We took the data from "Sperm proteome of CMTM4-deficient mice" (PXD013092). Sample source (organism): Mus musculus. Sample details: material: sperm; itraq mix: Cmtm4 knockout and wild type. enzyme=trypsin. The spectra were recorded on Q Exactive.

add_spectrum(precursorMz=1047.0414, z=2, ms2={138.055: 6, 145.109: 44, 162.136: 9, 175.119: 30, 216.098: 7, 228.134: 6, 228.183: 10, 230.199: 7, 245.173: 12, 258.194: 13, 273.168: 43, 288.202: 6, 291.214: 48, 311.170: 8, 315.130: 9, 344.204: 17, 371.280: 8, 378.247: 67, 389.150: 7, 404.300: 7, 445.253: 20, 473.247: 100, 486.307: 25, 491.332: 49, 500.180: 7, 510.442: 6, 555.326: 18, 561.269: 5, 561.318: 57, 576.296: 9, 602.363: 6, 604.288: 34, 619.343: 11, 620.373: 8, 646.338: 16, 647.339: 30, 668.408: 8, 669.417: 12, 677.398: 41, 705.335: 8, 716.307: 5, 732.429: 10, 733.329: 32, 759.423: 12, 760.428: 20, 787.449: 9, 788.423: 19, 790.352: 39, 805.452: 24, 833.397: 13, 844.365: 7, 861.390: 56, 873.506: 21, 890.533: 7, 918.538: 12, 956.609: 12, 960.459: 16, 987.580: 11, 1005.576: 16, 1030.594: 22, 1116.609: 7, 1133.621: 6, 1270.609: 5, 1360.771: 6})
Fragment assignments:
* 291.214 = y1
* 378.247 = y2
* 491.332 = y3
* 620.373 = y4
* 677.398 = y5
* 805.452 = y6
* 918.538 = y7
* 1005.576 = y8
* 1133.621 = y9
* 273.168 = b1
* 344.204 = b2
* 473.247 = b3
* 604.288 = b4
* 733.329 = b5
* 790.352 = b6
* 861.390 = b7
* 960.459 = b8
* 602.363 = y4-18
* 787.449 = y6-18
* 788.423 = y6-17
* 1116.609 = y9-17
* 716.307 = b5-17
* 844.365 = b7-17
* 1270.609 = b11-18
* 245.173 = a1
* 445.253 = a3
* 576.296 = a4
* 705.335 = a5
* 833.397 = a7
* 216.098 = internal-QS
* 228.134 = internal-VQ
* 315.130 = internal-QGE
* 389.150 = internal-MEGA
* 145.109 = cleaved tag
Candidate sequences:
  (+144.10)-QAEMEGAVQSIQGELSK(+144.10)	99%
Modified residues: an iTRAQ 4-plex tag on the N-terminus and an iTRAQ 4-plex tag on K17
Formula: C82[13C]6H149N23[15N]2O31S
Matched intensity: 66%
Bond coverage: 16 of 16
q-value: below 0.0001
Source protein: Caveolae-associated protein 1 (Cavin1, O54724)
Protein positions: 81-97
Species: Mus musculus
Observed mass: 2092.068 Da